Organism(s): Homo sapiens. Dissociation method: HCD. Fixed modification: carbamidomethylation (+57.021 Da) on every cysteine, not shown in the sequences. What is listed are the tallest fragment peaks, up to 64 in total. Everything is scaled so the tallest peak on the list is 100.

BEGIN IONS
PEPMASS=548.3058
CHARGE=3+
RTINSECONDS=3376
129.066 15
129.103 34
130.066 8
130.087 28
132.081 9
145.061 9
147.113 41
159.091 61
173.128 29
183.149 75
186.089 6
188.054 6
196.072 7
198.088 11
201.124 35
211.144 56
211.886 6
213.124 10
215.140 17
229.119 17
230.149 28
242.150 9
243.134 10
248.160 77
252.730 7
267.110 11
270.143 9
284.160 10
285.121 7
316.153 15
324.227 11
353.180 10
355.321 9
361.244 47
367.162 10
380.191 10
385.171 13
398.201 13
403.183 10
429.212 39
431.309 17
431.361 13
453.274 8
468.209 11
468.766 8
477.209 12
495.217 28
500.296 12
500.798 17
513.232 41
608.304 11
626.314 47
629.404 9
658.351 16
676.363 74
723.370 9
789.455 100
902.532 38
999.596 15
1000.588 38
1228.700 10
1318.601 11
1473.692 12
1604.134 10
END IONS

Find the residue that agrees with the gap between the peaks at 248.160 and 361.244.
The spacing of 113.084 matches leucine or isoleucine (L/I), whose residue mass is 113.084.

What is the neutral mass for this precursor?
1641.896 Da, found by subtracting 1.00728 from the m/z and multiplying the difference by 3.

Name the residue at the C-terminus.
It is lysine (K).

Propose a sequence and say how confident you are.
{"AGSSIDLPLLEWLTK": 0.99}

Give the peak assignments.
129.066,b2
129.103,y1-H2O
130.087,y1-NH3
145.061,int GS
147.113,y1
159.091,Imm-W
173.128,int SI-CO
183.149,int LP-CO
198.088,b3-H2O
201.124,int SI
211.144,int LP
215.140,int LT
229.119,int ID
230.149,y2-H2O
243.134,int LE
248.160,y2
285.121,b4-H2O
316.153,int SID
324.227,int LPL
361.244,y3
398.201,b5-H2O
403.183,int SSID
429.212,int LEW
453.274,int PLLE
500.296,y8++
513.232,b6-H2O
626.314,b7-H2O
658.351,y5-H2O
676.363,y5
723.370,b8-H2O
789.455,y6
902.532,y7
999.596,y8